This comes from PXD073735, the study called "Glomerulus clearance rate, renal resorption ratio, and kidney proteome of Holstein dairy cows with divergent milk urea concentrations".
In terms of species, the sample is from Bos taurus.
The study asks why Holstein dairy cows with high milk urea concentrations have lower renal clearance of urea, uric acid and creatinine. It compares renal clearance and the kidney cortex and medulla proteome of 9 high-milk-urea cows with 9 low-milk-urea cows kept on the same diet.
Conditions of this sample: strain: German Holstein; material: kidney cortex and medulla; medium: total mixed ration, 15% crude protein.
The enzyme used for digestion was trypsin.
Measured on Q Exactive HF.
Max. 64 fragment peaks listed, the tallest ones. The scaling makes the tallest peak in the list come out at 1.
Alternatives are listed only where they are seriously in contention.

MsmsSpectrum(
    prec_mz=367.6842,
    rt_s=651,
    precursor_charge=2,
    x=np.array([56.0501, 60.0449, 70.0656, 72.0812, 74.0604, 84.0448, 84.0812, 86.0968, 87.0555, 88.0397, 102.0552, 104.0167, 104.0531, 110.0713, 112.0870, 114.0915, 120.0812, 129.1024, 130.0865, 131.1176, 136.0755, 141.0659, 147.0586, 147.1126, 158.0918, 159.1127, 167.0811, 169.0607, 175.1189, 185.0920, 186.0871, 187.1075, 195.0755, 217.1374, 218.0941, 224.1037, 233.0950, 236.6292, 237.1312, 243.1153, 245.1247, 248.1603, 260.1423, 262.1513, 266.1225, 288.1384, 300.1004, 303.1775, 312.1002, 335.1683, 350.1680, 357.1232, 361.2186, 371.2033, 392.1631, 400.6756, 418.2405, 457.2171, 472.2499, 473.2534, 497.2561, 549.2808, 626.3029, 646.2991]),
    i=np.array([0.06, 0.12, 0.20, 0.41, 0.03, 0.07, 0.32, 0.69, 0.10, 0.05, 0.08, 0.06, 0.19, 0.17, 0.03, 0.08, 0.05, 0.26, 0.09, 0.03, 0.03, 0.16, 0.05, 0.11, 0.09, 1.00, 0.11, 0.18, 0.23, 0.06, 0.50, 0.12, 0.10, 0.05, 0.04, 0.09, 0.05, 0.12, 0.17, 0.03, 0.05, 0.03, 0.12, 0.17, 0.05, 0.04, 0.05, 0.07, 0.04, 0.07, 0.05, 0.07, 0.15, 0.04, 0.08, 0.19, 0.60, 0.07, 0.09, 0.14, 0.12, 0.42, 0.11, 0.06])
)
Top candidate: ANMGVSR
Confidence in the match: 0.99
Next best: n/a
PTMs: none; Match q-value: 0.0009; Protein: TBC1 domain family member 13 (TBC1D13, A0AAA9SJI3); Residues: 164-170; Species: Bos taurus; Order taken from the database: A1-N2
Fragment annotation:
175.1189 → y1
262.1513 → y2
361.2186 → y3
418.2405 → y4
549.2808 → y5
186.0871 → b2
245.1247 → y2-NH3
646.2991 → y6-NH3
169.0607 → b2-NH3
300.1004 → b3-NH3
357.1232 → b4-NH3
158.0918 → a2
288.1384 → int. MGV
60.0449 → immonium S
72.0812 → immonium V
87.0555 → immonium N
104.0531 → immonium M
112.0870 → immonium R-NH3